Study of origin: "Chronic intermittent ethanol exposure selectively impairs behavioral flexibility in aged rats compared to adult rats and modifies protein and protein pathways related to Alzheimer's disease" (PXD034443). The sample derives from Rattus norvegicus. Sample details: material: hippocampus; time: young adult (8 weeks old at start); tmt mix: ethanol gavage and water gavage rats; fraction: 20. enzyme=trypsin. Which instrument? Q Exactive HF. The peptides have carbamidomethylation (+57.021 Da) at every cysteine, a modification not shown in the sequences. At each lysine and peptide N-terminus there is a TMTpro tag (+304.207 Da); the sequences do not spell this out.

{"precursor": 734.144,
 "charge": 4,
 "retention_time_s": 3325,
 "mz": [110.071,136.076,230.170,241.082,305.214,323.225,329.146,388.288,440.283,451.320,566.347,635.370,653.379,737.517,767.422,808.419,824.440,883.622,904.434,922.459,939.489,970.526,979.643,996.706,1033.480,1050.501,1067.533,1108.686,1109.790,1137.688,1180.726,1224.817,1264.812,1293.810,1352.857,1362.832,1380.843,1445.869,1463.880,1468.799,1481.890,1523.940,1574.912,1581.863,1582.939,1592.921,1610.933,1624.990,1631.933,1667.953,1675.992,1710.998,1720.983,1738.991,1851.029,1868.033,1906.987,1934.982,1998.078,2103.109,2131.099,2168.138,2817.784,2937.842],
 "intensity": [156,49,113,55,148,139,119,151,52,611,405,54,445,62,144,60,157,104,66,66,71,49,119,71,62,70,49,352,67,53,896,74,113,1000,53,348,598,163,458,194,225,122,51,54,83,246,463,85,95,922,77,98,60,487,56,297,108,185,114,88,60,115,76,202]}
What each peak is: 451.320 -> y1, 566.347 -> y2, 653.379 -> y3, 767.422 -> y4, 824.440 -> y5, 1067.533 -> y7, 737.517 -> b1, 979.643 -> b3, 1108.686 -> b4, 635.370 -> y3-H2O, 1050.501 -> y7-NH3, 904.434 -> y15-H2O^2+, 1033.480 -> y17-H2O^2+, 305.214 -> tag ion
ID: KLEEALSTEGAEENGNSDK (confidence 99%)
Cleavages seen: 9 of 18; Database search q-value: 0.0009; Protein: Protein phosphatase 1G (Ppm1g, F1LNI5); Protein positions: 518-536; Taxon: Rattus norvegicus; Observed mass: 2932.547 Da